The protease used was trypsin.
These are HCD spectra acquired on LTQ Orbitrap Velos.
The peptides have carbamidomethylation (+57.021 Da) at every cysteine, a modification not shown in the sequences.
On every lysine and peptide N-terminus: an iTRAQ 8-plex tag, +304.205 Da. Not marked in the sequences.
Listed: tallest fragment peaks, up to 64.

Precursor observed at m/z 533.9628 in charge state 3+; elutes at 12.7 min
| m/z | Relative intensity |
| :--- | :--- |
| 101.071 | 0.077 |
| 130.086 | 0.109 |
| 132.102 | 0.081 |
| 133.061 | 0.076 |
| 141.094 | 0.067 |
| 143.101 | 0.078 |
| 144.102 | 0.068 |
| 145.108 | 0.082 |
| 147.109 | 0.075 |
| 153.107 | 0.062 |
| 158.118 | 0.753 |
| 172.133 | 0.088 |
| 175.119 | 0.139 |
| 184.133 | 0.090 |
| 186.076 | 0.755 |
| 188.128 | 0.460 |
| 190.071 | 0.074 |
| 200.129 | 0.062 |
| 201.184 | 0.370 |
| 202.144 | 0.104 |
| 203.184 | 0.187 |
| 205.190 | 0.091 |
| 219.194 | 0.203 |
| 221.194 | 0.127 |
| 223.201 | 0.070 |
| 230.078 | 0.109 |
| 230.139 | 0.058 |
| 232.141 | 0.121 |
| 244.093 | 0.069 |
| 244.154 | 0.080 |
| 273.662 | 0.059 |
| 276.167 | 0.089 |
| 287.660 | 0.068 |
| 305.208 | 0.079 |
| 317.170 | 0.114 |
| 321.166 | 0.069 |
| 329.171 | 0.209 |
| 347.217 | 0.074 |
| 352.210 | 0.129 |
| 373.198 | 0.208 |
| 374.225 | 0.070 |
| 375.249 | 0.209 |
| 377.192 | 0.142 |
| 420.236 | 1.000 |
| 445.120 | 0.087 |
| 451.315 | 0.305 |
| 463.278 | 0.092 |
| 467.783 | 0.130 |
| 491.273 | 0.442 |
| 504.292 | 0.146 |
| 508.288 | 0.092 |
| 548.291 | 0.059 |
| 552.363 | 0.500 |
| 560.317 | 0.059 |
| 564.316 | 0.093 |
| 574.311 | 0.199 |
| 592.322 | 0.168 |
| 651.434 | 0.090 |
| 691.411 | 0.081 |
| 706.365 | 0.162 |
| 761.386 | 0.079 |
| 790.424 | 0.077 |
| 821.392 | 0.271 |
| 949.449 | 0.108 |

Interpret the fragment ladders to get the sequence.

Precursor (3+) at m/z 533.9628: neutral mass 1598.867 Da.

y ions: C-terminus first, starting mass water plus a proton (19.018):
y1 451.315: +432.297 = K(+304.21)
y2 552.363: +101.048 = T
y3 651.434: +99.071 = V
From the last y ion to the whole peptide (MH+): 948.44 = a stretch that the mass alone does not identify

From a start of one proton (1.007), the b ions read from the N-terminal end:
b1 420.236: +419.229 = D with the terminal +304.21
b2 491.273: +71.037 = A
b3 592.322: +101.049 = T
b4 706.365: +114.043 = N
b5 821.392: +115.027 = D
b6 949.449: +128.057 = Q
Whole peptide (MH+, less water) minus the last b ion: 632.41 = a stretch that the mass alone does not identify

The peptide comes out as DATNDQVTK, calculated mass 1598.873 Da.

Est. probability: 99%
Identified fragments:
  420.236 b(1)
  552.363 y(2)
  491.273 b(2)
  451.315 y(1)
  821.392 b(5)
  574.311 b(3)-H2O
  592.322 b(3)
  706.365 b(4)
  949.449 b(6)
  463.278 a(2)
  651.434 y(3)
  305.208 cleaved tag
  101.071 imm Q